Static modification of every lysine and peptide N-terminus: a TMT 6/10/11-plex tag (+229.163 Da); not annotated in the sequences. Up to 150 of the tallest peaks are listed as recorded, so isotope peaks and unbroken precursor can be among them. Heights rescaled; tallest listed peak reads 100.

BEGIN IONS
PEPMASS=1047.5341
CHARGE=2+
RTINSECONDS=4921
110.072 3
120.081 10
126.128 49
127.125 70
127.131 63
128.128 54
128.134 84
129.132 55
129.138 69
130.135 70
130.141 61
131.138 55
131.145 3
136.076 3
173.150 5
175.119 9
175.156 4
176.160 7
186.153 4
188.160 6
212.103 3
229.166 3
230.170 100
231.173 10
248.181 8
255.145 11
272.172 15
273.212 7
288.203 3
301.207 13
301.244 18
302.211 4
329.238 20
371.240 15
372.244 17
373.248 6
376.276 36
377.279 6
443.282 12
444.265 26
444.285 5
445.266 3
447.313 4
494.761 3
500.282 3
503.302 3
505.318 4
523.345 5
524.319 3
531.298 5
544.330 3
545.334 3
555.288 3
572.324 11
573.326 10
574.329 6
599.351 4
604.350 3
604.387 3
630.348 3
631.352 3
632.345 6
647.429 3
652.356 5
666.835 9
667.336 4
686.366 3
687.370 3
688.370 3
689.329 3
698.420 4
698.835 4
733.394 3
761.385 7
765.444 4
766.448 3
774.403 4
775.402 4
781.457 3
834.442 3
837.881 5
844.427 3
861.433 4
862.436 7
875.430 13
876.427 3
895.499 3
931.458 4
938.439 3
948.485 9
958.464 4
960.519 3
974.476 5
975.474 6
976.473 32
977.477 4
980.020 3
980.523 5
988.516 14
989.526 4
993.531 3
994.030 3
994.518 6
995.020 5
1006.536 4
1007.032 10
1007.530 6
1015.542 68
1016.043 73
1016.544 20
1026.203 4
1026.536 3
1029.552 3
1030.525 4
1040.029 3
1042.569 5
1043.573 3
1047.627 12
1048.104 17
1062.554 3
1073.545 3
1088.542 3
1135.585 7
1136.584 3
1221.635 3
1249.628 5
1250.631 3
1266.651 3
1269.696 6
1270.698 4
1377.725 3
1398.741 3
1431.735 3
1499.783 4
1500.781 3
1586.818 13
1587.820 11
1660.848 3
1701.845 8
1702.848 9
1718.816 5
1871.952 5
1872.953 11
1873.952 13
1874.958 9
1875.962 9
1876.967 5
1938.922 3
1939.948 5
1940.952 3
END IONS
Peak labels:
ion	m/z
y1+ +R	175.119
y2+ +P	272.172
y3+ +V	371.240
y4+ +E	500.282
y5+ +V	599.351
y6+ +V	698.420
b1+ +V	329.238
b2+ +D	444.265
b3+ +S	531.298
b4+ +T	632.345
b5+ +E	761.385
b6+ +N	875.430
b7+ +L	988.516
b8+ +F	1135.585
b9+ +N	1249.628
y2-NH3+	255.145
y7-CH4SO+	781.457
y8-CH4SO+	895.499
y9-CH4SO+	1042.569
y11-CH4SO+	1269.696
y12-CH4SO+	1398.741
y13-CH4SO+	1499.783
y14-CH4SO+	1586.818
y15-CH4SO+	1701.845
b11-CH4SO+	1431.735
a1+	301.244
a3+	503.302
a4+	604.350
a5+	733.394
a7+	960.519
a9+	1221.635
p-CH4SO++	1015.542
imm. F	120.081
tag ion	230.170
reporter	126.128
reporter	127.125
reporter	127.131
reporter	128.128
reporter	128.134
reporter	129.132
reporter	129.138
reporter	130.135
reporter	130.141
reporter	131.138
reporter	131.145
tag ion iso1	231.173
b2+ iso1	445.266
b6+ iso1	876.427
b7+ iso1	989.526
p-CH4SO++ iso1	1016.043
p-CH4SO++ iso2	1016.544
y9-CH4SO+ iso1	1043.573
b8+ iso1	1136.584
b9+ iso1	1250.631
y11-CH4SO+ iso1	1270.698
y13-CH4SO+ iso1	1500.781
y14-CH4SO+ iso1	1587.820
y15-CH4SO+ iso1	1702.848
Plausible peptides: {"VDSTENLFNM[Oxidation]VVEVPR": "secure, 99%"}
Modified residues: oxidation on M10 | Formula: C88[13C]4H149N22[15N]O30S | Mass error: -6.2 ppm | Backbone bonds with an ion: 15 of 15 | Taxon: Equus caballus | Stretches of unproven order: none

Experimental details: The specimen is from Equus caballus. Conditions of this sample: strain: Warmblood; material: gluteus medius muscle; mixed groups: myofibrillar myopathy and control horses in one TMT10 set; extract: RIPA buffer protein extract, tryptic peptides. Digestion of the proteins employed trypsin. Spectrometer: Q Exactive HF.